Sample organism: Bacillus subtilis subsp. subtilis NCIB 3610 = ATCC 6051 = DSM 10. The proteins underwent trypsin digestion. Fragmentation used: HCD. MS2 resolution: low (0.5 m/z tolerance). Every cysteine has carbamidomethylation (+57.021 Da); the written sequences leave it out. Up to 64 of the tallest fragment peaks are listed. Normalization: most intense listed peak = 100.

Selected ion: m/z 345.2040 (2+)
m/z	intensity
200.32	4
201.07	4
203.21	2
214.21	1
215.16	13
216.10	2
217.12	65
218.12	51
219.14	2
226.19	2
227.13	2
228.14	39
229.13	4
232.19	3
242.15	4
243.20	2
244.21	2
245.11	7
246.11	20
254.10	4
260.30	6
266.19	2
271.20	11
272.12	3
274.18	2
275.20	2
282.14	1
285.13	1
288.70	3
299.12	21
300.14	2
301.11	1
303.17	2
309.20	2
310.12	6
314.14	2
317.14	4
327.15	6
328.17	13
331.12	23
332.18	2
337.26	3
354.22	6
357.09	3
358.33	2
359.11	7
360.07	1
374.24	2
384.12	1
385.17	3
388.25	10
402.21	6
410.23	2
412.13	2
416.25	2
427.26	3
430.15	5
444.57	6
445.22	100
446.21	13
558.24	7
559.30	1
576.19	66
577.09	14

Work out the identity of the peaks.
445.22 -> y5, 576.19 -> y6, 217.12 -> a2, 218.12 -> y2, 331.12 -> y3, 577.09 -> y6 M+1, 446.21 -> y5 M+1, 388.25 -> y4, 359.11 -> b4, 245.11 -> b2, 201.07 -> y2-NH3, 314.14 -> y3-NH3, 360.07 -> b4 M+1

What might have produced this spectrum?
1. LMGGLAK: 98%

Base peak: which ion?
The peak at m/z 445.22 comes from y5, that is, the last 5 residues (GGLAK), charge 1+.

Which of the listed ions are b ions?
b2 and b4.